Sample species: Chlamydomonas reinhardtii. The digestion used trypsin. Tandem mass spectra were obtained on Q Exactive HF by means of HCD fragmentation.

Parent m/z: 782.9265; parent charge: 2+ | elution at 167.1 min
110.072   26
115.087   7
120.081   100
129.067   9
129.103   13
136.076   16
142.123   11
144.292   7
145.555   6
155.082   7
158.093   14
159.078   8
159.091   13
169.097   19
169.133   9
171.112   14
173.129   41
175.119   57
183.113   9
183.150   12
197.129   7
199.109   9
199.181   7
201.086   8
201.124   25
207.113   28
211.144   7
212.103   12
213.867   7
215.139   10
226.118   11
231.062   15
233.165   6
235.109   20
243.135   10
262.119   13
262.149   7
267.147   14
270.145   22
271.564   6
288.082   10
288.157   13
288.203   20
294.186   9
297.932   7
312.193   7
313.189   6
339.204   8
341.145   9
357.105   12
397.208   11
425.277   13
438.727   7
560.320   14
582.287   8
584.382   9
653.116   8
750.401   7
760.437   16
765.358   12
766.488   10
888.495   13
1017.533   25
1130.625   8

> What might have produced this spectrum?
SLSFLEQTVNALSR
Certainty: 0.99
Lower-ranked matches: none close

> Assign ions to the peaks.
{"imm. F": 120.081, "y1": 175.119, "a2": 173.129, "int(SF-28)": 207.113, "y9": 1017.533, "b2": 201.124, "b3-18": 270.145, "int(SF)": 235.109, "y7": 760.437, "y5": 560.320, "y1-17": 158.093, "y8": 888.495, "b3": 288.157, "int(LE-28)": 215.139, "int(LE)": 243.135, "b2-18": 183.113, "y10": 1130.625, "y2": 262.149}

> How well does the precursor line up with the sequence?
We calculate m/z 782.9201, so the error is +8.2 ppm.

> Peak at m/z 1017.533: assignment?
m/z 1017.533 is identified as y9, representing the last 9 residues (EQTVNALSR), charge 1+.